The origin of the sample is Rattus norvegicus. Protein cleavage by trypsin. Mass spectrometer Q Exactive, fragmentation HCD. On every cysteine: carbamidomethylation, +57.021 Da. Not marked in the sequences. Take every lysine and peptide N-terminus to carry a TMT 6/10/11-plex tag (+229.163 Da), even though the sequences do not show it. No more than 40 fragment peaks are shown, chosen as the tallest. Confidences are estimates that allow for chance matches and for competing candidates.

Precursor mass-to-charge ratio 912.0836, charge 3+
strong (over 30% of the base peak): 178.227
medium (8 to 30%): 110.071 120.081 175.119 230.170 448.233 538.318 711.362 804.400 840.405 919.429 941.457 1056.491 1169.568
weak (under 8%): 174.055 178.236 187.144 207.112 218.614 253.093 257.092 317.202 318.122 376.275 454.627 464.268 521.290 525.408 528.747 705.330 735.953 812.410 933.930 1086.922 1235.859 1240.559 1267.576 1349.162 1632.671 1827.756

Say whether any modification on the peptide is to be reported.
Yes. Modification(s): oxidation to kynurenine on W4 and oxidation on M11.

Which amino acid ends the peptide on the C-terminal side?
That is arginine (R).

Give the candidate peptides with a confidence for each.
SFGW(+3.99)ETLDSFM(+15.99)QHDVQELCR
Match confidence: 90%

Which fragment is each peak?
H immonium 110.071; F immonium 120.081; y1 175.119; intact tag 230.170; int HD 253.093; b1 317.202; y2-NH3 318.122; y3 448.233; b2 464.268; b3 521.290; y8^2 528.747; y5 705.330; b4 711.362; y6 804.400; a5 812.410; b5 840.405; y7 919.429; b6 941.457; y8 1056.491; b8 1169.568; y10-CH4SO 1267.576

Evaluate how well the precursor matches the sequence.
The error is -2.8 ppm relative to the theoretical m/z of 912.0861.

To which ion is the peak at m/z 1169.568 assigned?
The ion b8 accounts for m/z 1169.568: the first 8 residues (SFGWETLD), charge 1+.

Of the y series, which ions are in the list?
y1, y3, y5, y6, y7 and y8.